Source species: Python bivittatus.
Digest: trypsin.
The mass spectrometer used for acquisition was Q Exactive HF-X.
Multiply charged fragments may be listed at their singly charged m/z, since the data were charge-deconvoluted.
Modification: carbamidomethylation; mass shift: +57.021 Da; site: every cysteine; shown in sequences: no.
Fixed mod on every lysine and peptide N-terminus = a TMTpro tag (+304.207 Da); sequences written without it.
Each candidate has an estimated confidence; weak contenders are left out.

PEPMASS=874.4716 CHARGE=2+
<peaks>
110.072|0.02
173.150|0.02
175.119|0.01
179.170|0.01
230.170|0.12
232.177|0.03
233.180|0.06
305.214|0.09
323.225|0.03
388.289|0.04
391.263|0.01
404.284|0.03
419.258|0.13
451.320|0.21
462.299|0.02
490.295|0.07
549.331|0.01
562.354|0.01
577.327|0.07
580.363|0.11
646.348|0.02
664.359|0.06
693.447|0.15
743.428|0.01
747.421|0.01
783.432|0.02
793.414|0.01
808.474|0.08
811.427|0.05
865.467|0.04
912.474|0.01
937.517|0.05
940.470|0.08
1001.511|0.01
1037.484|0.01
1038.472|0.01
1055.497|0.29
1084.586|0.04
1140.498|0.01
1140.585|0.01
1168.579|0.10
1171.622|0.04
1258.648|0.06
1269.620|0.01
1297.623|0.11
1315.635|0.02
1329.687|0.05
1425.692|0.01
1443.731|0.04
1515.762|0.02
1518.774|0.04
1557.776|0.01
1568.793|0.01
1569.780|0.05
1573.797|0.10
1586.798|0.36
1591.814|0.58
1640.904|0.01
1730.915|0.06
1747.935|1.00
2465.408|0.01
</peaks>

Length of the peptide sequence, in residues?
Number of residues: 10.

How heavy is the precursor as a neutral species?
M = (m/z − 1.00728) × 2 = 1746.929 Da.

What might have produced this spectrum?
- NASSFEDIEK	99%

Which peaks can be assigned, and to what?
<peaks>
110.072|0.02 ?
173.150|0.02 ?
175.119|0.01 ?
179.170|0.01 ?
230.170|0.12 ?
232.177|0.03 ?
233.180|0.06 ?
305.214|0.09 intact tag
323.225|0.03 ?
388.289|0.04 ?
391.263|0.01 a1
404.284|0.03 ?
419.258|0.13 b1
451.320|0.21 y1
462.299|0.02 a2
490.295|0.07 b2
549.331|0.01 a3
562.354|0.01 y2-H2O
577.327|0.07 b3
580.363|0.11 y2
646.348|0.02 b4-H2O
664.359|0.06 b4
693.447|0.15 y3
743.428|0.01 ?
747.421|0.01 ?
783.432|0.02 a5
793.414|0.01 b5-H2O
808.474|0.08 y4
811.427|0.05 b5
865.467|0.04 prec-H2O(2+)
912.474|0.01 a6
937.517|0.05 y5
940.470|0.08 b6
1001.511|0.01 ?
1037.484|0.01 b7-H2O
1038.472|0.01 b7-NH3
1055.497|0.29 b7
1084.586|0.04 y6
1140.498|0.01 ?
1140.585|0.01 a8
1168.579|0.10 b8
1171.622|0.04 y7
1258.648|0.06 y8
1269.620|0.01 ?
1297.623|0.11 b9
1315.635|0.02 ?
1329.687|0.05 y9
1425.692|0.01 ?
1443.731|0.04 ?
1515.762|0.02 ?
1518.774|0.04 ?
1557.776|0.01 ?
1568.793|0.01 ?
1569.780|0.05 ?
1573.797|0.10 ?
1586.798|0.36 ?
1591.814|0.58 ?
1640.904|0.01 ?
1730.915|0.06 ?
1747.935|1.00 prec
2465.408|0.01 ?
</peaks>

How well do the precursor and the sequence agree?
Expected m/z 874.4715; deviation +0.1 ppm.